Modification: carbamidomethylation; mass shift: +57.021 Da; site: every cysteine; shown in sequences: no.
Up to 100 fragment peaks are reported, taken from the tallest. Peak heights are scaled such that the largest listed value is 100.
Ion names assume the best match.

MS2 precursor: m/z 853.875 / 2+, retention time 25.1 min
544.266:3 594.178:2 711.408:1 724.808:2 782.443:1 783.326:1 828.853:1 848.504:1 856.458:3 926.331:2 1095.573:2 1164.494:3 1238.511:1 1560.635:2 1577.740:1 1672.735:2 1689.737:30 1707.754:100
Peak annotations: {"y5+": 544.266, "y15+": 1577.740, "b7+": 711.408, "b8+": 782.443, "b15+": 1560.635}
Peptide candidates:
1. ELQVGALAAEQPQGDK with an iron(III) ion in place of three protons (+52.911 Da); the site is not settled, low
Precursor neutral mass: 1705.735 Da

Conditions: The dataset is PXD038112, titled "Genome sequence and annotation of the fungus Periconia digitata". This sample is of Periconia digitata origin. Sample details: strain: Y3 (CNCM I-4278); material: mycelium. The peptides come from proteins digested with trypsin. Acquired on timsTOF Pro.